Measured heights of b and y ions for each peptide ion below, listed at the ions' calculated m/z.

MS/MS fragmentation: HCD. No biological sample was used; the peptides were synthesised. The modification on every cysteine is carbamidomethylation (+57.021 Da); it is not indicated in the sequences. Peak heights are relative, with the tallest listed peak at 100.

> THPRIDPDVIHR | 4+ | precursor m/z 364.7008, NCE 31
moz 156.593; int 12; ion y2(2+)
moz 175.119; int 50; ion y1
moz 213.135; int 11; ion y3(2+)
moz 239.114; int 60; ion b2
moz 246.638; int 1; ion b4(2+)
moz 262.669; int 7; ion y4(2+)
moz 273.149; int 2; ion b7(3+)
moz 312.178; int 100; ion y2
moz 320.182; int 1; ion y5(2+)
moz 360.693; int 11; ion b6(2+)
moz 368.709; int 10; ion y6(2+)
moz 374.212; int 5; ion y9(3+)
moz 406.563; int 6; ion y10(3+)
moz 409.219; int 3; ion b7(2+)
moz 425.262; int 69; ion y3
moz 466.733; int 17; ion b8(2+)
moz 492.268; int 1; ion b4
moz 516.267; int 1; ion b9(2+)
moz 524.330; int 23; ion y4
moz 560.815; int 1; ion y9(2+)
moz 605.352; int 1; ion b5
moz 609.341; int 7; ion y10(2+)
moz 639.357; int 15; ion y5
moz 720.379; int 5; ion b6
moz 736.410; int 7; ion y6
moz 932.458; int 14; ion b8

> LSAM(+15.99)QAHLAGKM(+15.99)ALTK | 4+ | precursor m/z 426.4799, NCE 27
moz 147.113; int 18; ion y1
moz 201.123; int 25; ion b2
moz 248.160; int 11; ion y2
moz 290.162; int 2; ion y5(2+)
moz 354.210; int 2; ion y6(2+)
moz 361.245; int 3; ion y3
moz 362.543; int 2; ion y10(3+)
moz 378.179; int 6; ion b7(2+)
moz 382.720; int 5; ion y7(2+)
moz 428.908; int 3; ion y12(3+)
moz 432.282; int 8; ion y4
moz 448.225; int 1; ion b13(3+)
moz 474.781; int 10; ion y9(2+)
moz 477.920; int 40; ion y13(3+)
moz 501.599; int 79; ion y14(3+)
moz 519.602; int 3; ion b15(3+)
moz 530.609; int 100; ion y15(3+)
moz 543.310; int 24; ion y10(2+)
moz 578.829; int 28; ion y11(2+)
moz 579.317; int 18; ion y5
moz 642.858; int 53; ion y12(2+)
moz 716.376; int 71; ion y13(2+)
moz 751.895; int 8; ion y14(2+)
moz 755.350; int 2; ion b7
moz 764.433; int 14; ion y7
moz 835.471; int 11; ion y8
moz 948.555; int 4; ion y9
moz 1085.614; int 2; ion y10

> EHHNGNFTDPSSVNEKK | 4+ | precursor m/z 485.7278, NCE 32
moz 138.108; int 1; ion y2(2+)
moz 147.113; int 11; ion y1
moz 259.609; int 1; ion b4(2+)
moz 259.650; int 2; ion y4(2+)
moz 267.109; int 8; ion b2
moz 275.208; int 21; ion y2
moz 288.120; int 3; ion b5(2+)
moz 296.831; int 5; ion y8(3+)
moz 309.184; int 6; ion y5(2+)
moz 335.173; int 2; ion y9(3+)
moz 345.141; int 11; ion b6(2+)
moz 352.701; int 6; ion y6(2+)
moz 396.217; int 4; ion y7(2+)
moz 404.168; int 9; ion b3
moz 404.250; int 6; ion y3
moz 418.675; int 12; ion b7(2+)
moz 444.743; int 100; ion y8(2+)
moz 469.199; int 6; ion b8(2+)
moz 502.256; int 14; ion y9(2+)
moz 518.211; int 35; ion b4
moz 518.293; int 45; ion y4
moz 526.713; int 43; ion b9(2+)
moz 552.780; int 6; ion y10(2+)
moz 575.232; int 7; ion b5
moz 575.239; int 7; ion b10(2+)
moz 617.362; int 23; ion y5
moz 618.755; int 2; ion b11(2+)
moz 626.314; int 3; ion y11(2+)
moz 662.271; int 1; ion b12(2+)
moz 689.275; int 16; ion b6
moz 704.394; int 47; ion y6
moz 791.426; int 28; ion y7
moz 836.343; int 3; ion b7
moz 888.479; int 24; ion y8
moz 937.391; int 1; ion b8
moz 1003.505; int 4; ion y9
moz 1052.418; int 8; ion b9

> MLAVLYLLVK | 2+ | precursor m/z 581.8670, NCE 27
moz 147.113; int 19; ion y1
moz 245.132; int 44; ion b2
moz 316.169; int 29; ion b3
moz 415.237; int 6; ion b4
moz 635.413; int 13; ion y5
moz 748.497; int 36; ion y6
moz 847.565; int 22; ion y7
moz 918.602; int 100; ion y8
moz 1031.686; int 20; ion y9

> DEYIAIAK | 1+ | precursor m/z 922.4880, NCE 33
moz 147.113; int 8; ion y1
moz 218.150; int 20; ion y2
moz 245.077; int 54; ion b2
moz 331.234; int 16; ion y3
moz 402.271; int 24; ion y4
moz 408.140; int 100; ion b3
moz 515.355; int 6; ion y5
moz 521.224; int 43; ion b4
moz 592.261; int 35; ion b5
moz 678.419; int 2; ion y6
moz 705.345; int 2; ion b6
moz 776.383; int 1; ion b7
moz 807.461; int 1; ion y7

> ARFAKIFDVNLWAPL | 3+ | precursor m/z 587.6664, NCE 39
moz 132.102; int 2; ion y1
moz 228.146; int 2; ion b2
moz 229.155; int 100; ion y2
moz 300.192; int 3; ion y3
moz 375.214; int 1; ion b3
moz 417.753; int 1; ion b7(2+)
moz 446.251; int 4; ion b4
moz 475.266; int 3; ion b8(2+)
moz 524.801; int 1; ion b9(2+)
moz 574.346; int 5; ion b5
moz 581.822; int 4; ion b10(2+)
moz 638.364; int 3; ion b11(2+)
moz 687.430; int 3; ion b6
moz 766.922; int 3; ion b13(2+)
moz 767.427; int 4; ion y13(2+)
moz 834.498; int 2; ion b7
moz 949.525; int 9; ion b8
moz 1048.594; int 1; ion b9
moz 1074.562; int 1; ion y9
moz 1162.637; int 3; ion b10
moz 1275.721; int 1; ion b11

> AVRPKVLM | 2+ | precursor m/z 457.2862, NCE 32
moz 150.058; int 61; ion y1
moz 171.113; int 48; ion b2
moz 263.142; int 41; ion y2
moz 326.219; int 29; ion b6(2+)
moz 327.214; int 35; ion b3
moz 382.761; int 43; ion b7(2+)
moz 552.362; int 77; ion b5
moz 651.430; int 100; ion b6
moz 764.514; int 24; ion b7

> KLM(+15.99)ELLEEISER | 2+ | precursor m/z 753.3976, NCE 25
moz 175.119; int 45; ion y1
moz 242.186; int 42; ion b2
moz 304.162; int 12; ion y2
moz 389.222; int 15; ion b3
moz 391.194; int 39; ion y3
moz 504.278; int 41; ion y4
moz 518.264; int 21; ion b4
moz 631.348; int 34; ion b5
moz 632.808; int 27; ion y10(2+)
moz 633.320; int 65; ion y5
moz 689.350; int 49; ion y11(2+)
moz 762.363; int 80; ion y6
moz 873.475; int 29; ion b7
moz 875.447; int 100; ion y7
moz 988.531; int 28; ion y8
moz 1002.518; int 22; ion b8
moz 1115.602; int 26; ion b9
moz 1117.573; int 58; ion y9
moz 1264.609; int 48; ion y10
moz 1331.676; int 14; ion b11
moz 1377.693; int 26; ion y11